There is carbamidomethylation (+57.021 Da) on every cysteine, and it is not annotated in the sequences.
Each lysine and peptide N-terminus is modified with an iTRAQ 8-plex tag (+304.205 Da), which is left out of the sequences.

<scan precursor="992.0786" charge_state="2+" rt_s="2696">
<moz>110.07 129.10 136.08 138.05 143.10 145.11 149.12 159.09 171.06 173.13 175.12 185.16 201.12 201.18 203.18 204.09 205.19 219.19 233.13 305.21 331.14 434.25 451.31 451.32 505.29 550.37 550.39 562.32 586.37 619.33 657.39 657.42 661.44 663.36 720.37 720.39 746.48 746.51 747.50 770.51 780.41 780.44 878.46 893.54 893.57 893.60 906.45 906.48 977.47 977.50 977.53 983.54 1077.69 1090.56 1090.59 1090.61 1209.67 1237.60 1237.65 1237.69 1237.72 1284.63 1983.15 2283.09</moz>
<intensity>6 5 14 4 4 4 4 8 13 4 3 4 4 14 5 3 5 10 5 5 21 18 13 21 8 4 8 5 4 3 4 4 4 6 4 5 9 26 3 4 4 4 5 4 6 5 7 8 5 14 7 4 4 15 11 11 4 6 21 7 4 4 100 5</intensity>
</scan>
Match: EAGTGWALFPVVK [0.99]
Formula: C80[13C]14H147N21[15N]2O23; Theoretical neutral mass: 1982.1451 Da; Error: -1.2 ppm; Intensity explained: 47%; Backbone bonds with an ion: 11 of 12; Order not shown by the fragments: P10-V11
Peak identities: imm. W at 159.09, b1 at 434.25, y1 at 451.32, b2 at 505.29, y2 at 550.39, b3 at 562.32, b4 at 663.36, b5 at 720.39, y4 at 746.51, y5 at 893.57, b6 at 906.45, b7 at 977.50, y7 at 1077.69, b8 at 1090.59, b9 at 1237.65, prec at 1983.15

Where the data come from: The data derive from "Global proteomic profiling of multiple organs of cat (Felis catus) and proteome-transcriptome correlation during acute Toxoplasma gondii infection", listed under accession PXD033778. Material from Felis catus was analysed. Recorded for this sample: time: 7 days post-infection. Proteins were proteolysed with trypsin. For these measurements the instrument was TripleTOF 5600.